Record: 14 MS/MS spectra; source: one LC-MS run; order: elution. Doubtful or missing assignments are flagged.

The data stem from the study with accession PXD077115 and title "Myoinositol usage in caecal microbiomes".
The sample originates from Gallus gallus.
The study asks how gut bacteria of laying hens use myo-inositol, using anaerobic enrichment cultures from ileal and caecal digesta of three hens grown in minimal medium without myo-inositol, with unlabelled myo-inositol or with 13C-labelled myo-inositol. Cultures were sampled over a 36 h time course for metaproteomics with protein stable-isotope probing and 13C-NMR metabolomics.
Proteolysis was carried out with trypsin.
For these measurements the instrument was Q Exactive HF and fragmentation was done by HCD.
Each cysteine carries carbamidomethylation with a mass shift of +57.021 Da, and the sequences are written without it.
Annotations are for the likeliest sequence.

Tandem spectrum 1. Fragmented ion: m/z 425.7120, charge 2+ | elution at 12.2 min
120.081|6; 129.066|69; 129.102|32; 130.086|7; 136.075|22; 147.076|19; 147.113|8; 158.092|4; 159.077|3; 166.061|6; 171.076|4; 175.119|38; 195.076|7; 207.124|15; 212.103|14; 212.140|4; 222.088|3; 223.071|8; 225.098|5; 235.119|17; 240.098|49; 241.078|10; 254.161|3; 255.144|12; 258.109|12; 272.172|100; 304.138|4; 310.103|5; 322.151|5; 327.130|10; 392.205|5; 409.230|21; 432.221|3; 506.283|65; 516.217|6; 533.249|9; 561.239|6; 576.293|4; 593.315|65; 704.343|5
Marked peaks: -
Candidates, best first: no confident match

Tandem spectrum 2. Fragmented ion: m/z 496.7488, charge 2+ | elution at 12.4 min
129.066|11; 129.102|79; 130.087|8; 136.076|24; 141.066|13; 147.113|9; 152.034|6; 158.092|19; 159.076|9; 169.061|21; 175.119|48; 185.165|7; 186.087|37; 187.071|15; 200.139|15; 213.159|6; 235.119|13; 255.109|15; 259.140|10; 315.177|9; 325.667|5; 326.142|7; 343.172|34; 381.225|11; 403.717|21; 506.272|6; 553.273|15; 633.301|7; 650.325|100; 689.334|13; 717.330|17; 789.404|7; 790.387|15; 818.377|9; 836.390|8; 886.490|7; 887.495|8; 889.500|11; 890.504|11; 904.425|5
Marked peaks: -
Candidates, best first: none found

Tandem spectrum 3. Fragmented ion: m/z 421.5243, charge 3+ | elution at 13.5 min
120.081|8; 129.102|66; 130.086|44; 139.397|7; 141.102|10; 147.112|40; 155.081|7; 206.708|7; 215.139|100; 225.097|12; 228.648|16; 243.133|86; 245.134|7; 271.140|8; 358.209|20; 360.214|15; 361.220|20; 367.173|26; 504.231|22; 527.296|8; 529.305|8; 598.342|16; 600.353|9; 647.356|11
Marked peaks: -
Candidates, best first: unidentified

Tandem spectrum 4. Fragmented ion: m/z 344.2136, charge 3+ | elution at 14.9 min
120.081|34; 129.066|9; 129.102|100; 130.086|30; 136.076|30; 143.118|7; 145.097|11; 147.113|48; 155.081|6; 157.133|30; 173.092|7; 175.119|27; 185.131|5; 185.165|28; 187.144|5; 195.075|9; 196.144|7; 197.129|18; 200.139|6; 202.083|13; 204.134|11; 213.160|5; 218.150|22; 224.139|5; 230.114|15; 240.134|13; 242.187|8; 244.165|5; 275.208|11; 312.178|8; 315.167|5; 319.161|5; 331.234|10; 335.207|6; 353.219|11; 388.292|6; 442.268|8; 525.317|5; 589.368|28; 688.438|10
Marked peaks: 147.113: y1, 275.208: y2, 388.292: y3, 589.368: y5, 688.438: y6, 230.114: b2, 442.268: b4, 129.102: y1-H2O, 130.086: y1-NH3, 315.167: int SNL
Candidates, best first:
1) TQLVSNLKK (confidence 0.95)
Modifications: none | Stretches of unproven order: T1-Q2, S5-N6

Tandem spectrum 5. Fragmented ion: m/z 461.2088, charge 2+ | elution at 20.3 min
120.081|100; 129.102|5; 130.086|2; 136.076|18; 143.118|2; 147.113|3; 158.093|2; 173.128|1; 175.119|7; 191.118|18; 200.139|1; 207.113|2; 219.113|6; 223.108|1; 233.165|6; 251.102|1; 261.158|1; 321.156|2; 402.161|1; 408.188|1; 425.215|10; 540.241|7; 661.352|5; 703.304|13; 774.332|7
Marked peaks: -
Candidates, best first: no reliable match

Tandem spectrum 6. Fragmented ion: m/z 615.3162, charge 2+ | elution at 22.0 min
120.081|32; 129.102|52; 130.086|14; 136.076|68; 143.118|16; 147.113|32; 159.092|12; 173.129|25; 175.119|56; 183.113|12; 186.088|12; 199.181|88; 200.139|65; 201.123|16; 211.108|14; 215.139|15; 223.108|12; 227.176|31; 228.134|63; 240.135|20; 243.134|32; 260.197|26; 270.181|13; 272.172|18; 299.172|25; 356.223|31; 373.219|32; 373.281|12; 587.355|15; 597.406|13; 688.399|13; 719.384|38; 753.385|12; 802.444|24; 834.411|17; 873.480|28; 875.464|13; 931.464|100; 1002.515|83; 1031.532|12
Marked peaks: 175.119: y1, 272.172: y2, 719.384: y6, 834.411: y7, 931.464: y8, 228.134: b2, 299.172: b3, 211.108: b2-NH3, 200.139: a2, 186.088: int GQ, 136.076: Y immonium
Candidates, best first:
1) NLAPDGQYVPR (confidence 0.95)
Modifications: none | Stretches of unproven order: N1-L2, G6-V9

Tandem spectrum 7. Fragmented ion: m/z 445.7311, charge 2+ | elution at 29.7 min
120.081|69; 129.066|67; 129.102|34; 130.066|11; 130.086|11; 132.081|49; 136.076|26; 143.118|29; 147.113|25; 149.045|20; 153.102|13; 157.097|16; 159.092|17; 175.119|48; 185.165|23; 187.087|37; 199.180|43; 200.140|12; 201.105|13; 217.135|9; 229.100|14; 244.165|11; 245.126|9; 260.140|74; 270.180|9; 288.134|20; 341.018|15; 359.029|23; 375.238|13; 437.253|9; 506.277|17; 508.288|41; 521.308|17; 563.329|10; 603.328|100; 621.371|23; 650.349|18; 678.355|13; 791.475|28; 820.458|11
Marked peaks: 175.119: y1, 375.238: y3, 506.277: y4, 603.328: y5, 288.134: b2, 245.126: y2-NH3, 260.140: a2, 159.092: W immonium
Candidates, best first:
1) TWPMLSR (confidence 0.65)

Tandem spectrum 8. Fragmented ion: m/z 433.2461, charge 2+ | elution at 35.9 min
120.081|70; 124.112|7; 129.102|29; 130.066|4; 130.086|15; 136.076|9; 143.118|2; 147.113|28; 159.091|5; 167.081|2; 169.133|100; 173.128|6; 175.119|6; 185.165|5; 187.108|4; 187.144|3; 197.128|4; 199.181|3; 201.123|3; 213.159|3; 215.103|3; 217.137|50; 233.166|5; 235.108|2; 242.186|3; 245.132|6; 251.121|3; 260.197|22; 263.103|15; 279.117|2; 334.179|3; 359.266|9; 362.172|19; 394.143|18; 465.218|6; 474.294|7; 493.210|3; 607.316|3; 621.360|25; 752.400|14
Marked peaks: 147.113: y1, 260.197: y2, 359.266: y3, 474.294: y4, 621.360: y5, 752.400: y6, 245.132: b2, 129.102: y1-H2O, 130.086: y1-NH3, 242.186: y2-H2O, 217.137: a2, 185.165: int VL-CO, 187.108: int DV-CO, 213.159: int VL, 215.103: int DV, 235.108: int FD-CO, 251.121: int MF-CO, 263.103: int FD, 279.117: int MF, 362.172: int FDV, 394.143: int MFD, 493.210: int MFDV, 120.081: F immonium
Candidates, best first:
1) LMFDVLK (confidence 0.98)
Modifications: none | Stretches of unproven order: none

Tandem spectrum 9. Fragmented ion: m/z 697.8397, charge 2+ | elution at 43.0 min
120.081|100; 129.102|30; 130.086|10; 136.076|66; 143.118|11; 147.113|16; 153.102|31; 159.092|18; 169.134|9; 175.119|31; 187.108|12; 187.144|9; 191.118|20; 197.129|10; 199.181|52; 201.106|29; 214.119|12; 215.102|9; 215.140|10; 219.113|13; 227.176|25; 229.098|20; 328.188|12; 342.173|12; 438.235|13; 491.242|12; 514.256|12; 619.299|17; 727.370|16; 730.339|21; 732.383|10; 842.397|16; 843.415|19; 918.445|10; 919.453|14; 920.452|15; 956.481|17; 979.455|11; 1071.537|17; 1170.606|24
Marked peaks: -
Candidates, best first: unknown

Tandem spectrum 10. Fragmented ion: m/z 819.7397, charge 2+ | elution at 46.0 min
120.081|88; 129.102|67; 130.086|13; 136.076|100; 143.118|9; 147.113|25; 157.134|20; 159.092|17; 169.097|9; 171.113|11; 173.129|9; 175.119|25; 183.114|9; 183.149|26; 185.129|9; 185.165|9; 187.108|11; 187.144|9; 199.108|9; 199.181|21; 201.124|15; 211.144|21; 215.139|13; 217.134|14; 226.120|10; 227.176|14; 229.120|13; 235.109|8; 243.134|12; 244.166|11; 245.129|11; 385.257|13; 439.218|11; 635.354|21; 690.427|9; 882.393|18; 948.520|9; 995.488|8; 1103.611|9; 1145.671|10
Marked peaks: -
Candidates, best first: unidentified

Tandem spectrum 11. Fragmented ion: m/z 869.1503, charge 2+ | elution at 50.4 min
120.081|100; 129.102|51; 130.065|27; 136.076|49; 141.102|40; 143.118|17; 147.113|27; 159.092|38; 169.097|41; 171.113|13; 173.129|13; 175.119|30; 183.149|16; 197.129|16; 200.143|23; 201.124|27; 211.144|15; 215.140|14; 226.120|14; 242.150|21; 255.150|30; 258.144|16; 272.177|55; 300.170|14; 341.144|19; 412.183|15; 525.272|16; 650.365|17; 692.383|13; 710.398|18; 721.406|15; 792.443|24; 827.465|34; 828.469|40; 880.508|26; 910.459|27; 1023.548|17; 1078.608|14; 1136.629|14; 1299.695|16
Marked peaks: -
Candidates, best first: no peptide assigned

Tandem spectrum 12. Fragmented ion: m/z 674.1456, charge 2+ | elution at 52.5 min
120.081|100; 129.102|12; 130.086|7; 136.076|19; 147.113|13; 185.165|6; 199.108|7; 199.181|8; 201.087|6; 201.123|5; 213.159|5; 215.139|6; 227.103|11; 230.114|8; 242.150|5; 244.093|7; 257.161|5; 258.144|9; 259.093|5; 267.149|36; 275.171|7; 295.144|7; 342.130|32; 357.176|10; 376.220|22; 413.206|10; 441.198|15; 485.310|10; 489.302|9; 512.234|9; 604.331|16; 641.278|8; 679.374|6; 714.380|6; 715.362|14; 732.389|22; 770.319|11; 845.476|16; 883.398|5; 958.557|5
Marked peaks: -
Candidates, best first: no reliable match

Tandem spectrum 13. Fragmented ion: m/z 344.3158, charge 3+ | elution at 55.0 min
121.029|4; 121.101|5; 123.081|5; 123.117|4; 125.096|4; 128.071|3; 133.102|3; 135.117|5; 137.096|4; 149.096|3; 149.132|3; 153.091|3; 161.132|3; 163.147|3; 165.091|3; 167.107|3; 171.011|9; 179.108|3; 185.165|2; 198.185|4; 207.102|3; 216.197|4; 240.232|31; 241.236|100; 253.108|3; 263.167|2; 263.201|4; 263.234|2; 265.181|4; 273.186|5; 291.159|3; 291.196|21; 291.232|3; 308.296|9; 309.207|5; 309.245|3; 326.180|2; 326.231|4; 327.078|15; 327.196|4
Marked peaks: -
Candidates, best first: no confident match

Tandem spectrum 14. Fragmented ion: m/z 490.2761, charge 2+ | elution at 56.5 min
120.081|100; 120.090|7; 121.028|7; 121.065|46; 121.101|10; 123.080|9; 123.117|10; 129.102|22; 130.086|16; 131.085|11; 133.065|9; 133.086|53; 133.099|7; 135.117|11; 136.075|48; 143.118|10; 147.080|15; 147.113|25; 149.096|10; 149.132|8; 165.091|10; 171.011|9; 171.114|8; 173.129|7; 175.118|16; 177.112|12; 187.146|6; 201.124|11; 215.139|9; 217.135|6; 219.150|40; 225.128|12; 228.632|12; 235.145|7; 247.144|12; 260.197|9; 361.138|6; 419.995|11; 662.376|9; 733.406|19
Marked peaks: 147.113: y1, 260.197: y2, 662.376: y6, 733.406: y7, 247.144: b2, 129.102: y1-H2O, 130.086: y1-NH3, 219.150: a2, 361.138: int ASDS, 120.081: F immonium
Candidates, best first:
1) VFASDSIIK (confidence 0.70)